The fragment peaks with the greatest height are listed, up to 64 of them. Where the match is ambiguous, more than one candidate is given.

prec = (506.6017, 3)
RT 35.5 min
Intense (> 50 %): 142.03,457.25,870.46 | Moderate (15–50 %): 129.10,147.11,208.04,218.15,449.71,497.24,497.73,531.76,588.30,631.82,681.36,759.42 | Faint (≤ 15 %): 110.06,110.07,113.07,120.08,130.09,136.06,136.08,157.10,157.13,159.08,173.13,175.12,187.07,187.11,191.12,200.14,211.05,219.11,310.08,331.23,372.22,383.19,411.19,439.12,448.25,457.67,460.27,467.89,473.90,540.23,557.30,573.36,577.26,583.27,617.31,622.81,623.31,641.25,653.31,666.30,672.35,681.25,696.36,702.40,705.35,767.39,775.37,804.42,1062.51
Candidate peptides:
1. GVVSLSGNVKSDAER - 0.99
Precursor mass error: -0.8 ppm; Protein: Osmotically-inducible protein Y (PA4739, Q9HV60); Residues: 75-89; Measured neutral mass: 1516.783 Da
Assignments: 175.12 is y1, 577.26 is y5, 705.35 is y6, 804.42 is y7, 1062.51 is y10, 531.76 is y10^2+, 588.30 is y11^2+, 631.82 is y12^2+, 681.36 is y13^2+, 157.10 is b2, 672.35 is b14^2+, 622.81 is y12-H2O^2+, 623.31 is y12-NH3^2+, 129.10 is a2

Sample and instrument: Species sampled: Pseudomonas aeruginosa PAO1. Experimental condition: strain: PAO1; genotype: overexpression of pfkA-pfkB-pfpC (KKP) from pHERD20T; treatment: L-arabinose induction; medium: LB with ampicillin. The proteins were cleaved with trypsin. Instrument used: Q Exactive HF. Fragmentation used: HCD.